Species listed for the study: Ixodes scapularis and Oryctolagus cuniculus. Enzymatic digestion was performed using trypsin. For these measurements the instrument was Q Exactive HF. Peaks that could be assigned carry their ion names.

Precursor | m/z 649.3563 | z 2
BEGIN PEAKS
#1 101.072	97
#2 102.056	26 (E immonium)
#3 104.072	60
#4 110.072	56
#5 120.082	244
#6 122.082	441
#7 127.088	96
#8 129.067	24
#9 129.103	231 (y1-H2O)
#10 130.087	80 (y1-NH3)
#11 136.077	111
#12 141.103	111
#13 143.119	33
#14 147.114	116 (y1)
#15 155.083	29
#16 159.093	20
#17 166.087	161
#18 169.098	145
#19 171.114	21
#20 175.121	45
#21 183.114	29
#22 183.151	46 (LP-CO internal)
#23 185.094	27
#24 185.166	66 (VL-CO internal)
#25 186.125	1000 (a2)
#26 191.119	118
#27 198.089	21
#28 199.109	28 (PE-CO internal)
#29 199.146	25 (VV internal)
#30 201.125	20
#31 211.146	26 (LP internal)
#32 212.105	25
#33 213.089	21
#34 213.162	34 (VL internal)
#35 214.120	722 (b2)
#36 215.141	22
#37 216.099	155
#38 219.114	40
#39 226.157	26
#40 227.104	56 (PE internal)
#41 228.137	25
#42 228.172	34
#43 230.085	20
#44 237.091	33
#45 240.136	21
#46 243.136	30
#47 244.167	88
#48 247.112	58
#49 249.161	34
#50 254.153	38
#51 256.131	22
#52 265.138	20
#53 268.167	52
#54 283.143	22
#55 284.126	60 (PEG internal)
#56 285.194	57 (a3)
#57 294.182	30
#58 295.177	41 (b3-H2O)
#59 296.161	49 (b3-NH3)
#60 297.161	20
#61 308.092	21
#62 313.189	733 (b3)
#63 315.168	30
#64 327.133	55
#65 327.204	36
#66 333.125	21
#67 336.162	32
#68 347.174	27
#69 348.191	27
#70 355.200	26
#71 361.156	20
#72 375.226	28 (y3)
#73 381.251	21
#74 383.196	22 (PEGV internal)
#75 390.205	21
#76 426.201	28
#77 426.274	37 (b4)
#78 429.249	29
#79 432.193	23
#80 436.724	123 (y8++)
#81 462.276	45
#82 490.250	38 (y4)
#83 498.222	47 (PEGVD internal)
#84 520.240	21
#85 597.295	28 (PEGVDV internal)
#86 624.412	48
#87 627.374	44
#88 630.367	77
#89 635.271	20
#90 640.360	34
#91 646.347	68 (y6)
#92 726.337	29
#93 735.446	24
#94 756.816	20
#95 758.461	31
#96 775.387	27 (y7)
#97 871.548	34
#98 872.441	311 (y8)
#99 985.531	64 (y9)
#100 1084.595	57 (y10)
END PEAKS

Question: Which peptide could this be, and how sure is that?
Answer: NVVLPEGVDVEK (99%)